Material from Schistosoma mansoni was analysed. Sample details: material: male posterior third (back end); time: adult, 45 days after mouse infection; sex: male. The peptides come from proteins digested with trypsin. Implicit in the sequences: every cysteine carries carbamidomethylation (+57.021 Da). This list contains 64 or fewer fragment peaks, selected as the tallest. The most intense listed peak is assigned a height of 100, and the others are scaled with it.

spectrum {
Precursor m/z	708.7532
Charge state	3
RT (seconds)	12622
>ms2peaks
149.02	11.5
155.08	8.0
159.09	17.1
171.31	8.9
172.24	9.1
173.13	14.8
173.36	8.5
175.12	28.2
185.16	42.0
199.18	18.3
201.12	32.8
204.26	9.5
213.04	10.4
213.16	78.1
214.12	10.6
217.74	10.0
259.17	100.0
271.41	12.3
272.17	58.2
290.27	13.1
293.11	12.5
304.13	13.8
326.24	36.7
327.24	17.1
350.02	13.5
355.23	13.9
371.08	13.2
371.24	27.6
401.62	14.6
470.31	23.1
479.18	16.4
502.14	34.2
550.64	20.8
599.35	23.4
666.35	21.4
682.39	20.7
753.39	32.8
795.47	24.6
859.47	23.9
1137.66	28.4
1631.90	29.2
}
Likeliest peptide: LVLIGAISGVGATILM[Oxidation]EVVPR
Est. probability: 90%
Theoretical neutral mass: 2123.2388 Da
Bonds covered: 8 of 20
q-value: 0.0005
Precursor neutral mass: 2123.238 Da
Order not shown by the fragments: L1-V2, I4-I14, L15-M16
Interpreted peaks: 175.12 y1; 272.17 y2; 371.24 y3; 470.31 y4; 599.35 y5; 859.47 y7; 213.16 b2; 326.24 b3; 682.39 y6-CH4SO; 795.47 y7-CH4SO; 1137.66 y11-CH4SO; 185.16 a2; 214.12 internal GVG